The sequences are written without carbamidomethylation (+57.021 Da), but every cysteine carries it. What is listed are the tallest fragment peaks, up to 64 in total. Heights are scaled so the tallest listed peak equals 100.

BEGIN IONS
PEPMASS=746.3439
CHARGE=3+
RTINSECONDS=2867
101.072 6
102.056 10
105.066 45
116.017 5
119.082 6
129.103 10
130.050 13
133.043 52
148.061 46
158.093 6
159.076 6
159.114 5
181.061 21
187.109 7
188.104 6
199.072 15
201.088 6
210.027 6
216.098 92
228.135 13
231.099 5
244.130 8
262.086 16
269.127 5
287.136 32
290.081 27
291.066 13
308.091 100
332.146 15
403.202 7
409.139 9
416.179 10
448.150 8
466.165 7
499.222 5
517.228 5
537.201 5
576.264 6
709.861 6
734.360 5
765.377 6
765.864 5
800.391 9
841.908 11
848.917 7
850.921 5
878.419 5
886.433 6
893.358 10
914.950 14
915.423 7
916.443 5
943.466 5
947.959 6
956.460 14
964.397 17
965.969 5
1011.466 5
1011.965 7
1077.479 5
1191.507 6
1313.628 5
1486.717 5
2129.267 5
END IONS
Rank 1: SQAETGEIKGHYLNATAGTCE
Estimated probability: 99%
Could also be: none
Molecular formula: C92H145N27O36S
Monoisotopic mass: 2236.0066 Da
Precursor error: +1.4 ppm
Matched intensity: 69%
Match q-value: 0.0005
Protein: Ribulose bisphosphate carboxylase large chain (rbcL, P06292)
Residues: 228-248
Specificity: one end was not made by the enzyme
Fragment assignments: 101.072 immonium Q, 102.056 immonium E, 130.050 y1-H2O, 133.043 immonium C(cam), 148.061 y1, 159.076 internal TG, 188.104 a2, 199.072 b2-NH3, 201.088 internal AE, 216.098 b2, 228.135 internal LN, 231.099 internal ET, 244.130 internal ATA, 262.086 internal TC, 269.127 b3-H2O, 287.136 b3, 290.081 y2-H2O, 308.091 y2, 409.139 y3, 416.179 b4, 448.150 y4-H2O, 466.165 y4, 499.222 b5-H2O, 517.228 b5, 537.201 y5, 800.391 b15(2+), 841.908 b16-H2O(2+), 850.921 b16(2+), 886.433 b17(2+), 914.950 b18(2+), 956.460 b19-H2O(2+), 1011.466 y19(2+), 1011.965 y19(2+) iso1

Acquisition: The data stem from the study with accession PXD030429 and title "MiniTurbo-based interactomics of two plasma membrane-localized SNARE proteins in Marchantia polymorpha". The sample was prepared from Marchantia polymorpha. Protease: trypsin. Data were collected with HCD fragmentation on Q Exactive.